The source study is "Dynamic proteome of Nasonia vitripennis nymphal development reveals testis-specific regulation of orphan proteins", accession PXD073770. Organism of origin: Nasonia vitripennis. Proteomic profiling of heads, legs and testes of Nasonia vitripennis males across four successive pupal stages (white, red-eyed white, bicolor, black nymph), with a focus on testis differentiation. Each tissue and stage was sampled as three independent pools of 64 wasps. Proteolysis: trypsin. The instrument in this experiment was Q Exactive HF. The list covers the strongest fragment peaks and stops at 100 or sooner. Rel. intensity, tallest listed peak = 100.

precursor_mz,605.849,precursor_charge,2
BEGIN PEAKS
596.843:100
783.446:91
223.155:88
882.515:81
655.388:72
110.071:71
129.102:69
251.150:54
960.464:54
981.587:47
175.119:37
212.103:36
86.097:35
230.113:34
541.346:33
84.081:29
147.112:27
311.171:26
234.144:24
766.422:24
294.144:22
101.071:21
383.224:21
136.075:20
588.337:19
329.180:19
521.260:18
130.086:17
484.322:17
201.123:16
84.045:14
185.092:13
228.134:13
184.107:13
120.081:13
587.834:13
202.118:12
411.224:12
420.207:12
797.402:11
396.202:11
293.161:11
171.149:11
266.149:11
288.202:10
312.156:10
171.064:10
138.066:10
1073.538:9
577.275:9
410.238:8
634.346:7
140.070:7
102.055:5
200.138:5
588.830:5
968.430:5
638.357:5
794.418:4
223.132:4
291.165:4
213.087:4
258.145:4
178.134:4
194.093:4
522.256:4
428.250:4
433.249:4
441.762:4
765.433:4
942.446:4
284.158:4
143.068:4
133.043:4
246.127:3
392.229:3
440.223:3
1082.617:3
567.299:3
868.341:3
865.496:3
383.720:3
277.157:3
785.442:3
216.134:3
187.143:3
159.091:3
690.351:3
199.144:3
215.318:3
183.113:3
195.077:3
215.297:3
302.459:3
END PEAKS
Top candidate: QTVVQNGPVIR - 0.99
Modifications: none; Molecular formula: C52H91N17O16; Monoisotopic mass: 1209.6830 Da; Matched intensity: 51%; Cleavages seen: 8 of 10; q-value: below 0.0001; Observed mass: 1209.683 Da; Order not shown by the fragments: Q1-T2, P8-V9
Interpreted peaks:
immonium Q-NH3	84.045
immonium L/I	86.097
a1	101.071
int VV-CO	171.149
y1	175.119
int TV-H2O	183.113
int VV	199.144
int VQ-CO	200.138
int TV	201.123
a2	202.118
b2-H2O	212.103
b2-NH3	213.087
int VQ	228.134
b2	230.113
y2	288.202
b3-H2O	311.171
b3-NH3	312.156
b3	329.180
y7++	392.229
b4-H2O	410.238
b4-NH3	411.224
b4	428.250
y8-NH3++	433.249
y8++	441.762
y4	484.322
y5	541.346
prec-H2O++	596.843
y6-NH3	638.357
y6	655.388
y7-NH3	766.422
y7	783.446
y8-NH3	865.496
y8	882.515
y9	981.587